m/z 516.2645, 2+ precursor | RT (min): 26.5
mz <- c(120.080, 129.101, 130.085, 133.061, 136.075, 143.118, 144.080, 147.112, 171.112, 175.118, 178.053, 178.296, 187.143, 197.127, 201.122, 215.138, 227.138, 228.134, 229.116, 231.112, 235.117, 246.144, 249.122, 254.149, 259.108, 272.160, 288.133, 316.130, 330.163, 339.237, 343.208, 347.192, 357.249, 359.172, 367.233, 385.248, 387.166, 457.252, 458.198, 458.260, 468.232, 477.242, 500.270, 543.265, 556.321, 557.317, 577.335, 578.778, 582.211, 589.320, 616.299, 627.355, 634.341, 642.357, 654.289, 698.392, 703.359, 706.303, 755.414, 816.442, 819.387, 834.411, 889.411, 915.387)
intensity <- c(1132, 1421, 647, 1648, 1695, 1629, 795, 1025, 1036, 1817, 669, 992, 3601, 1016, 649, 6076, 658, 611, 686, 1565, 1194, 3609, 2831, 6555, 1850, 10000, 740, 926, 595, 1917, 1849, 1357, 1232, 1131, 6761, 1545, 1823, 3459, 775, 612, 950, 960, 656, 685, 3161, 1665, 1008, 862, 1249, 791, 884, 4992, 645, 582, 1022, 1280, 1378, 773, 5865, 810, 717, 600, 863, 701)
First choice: EFGAAVNPAR [99%]
Modifications: none
Chemical formula: C45H70N14O14
Calculated monoisotopic mass: 1030.5196 Da
Mass error: -5.0 ppm
Bonds covered: 7 of 9
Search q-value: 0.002
Order not fixed by the main ion series: E1-F2, P8-A9
Peaks accounted for: 120.080 = imm. F; 175.118 = y1; 249.122 = a2; 259.108 = b2-18; 316.130 = b3-18; 343.208 = y3; 387.166 = b4-18; 457.252 = y4; 458.198 = b5-18; 556.321 = y5; 627.355 = y6; 698.392 = y7; 755.414 = y8

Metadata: Protein digestion was performed with trypsin. For these measurements the instrument was LTQ Orbitrap Elite and fragmentation was done by HCD.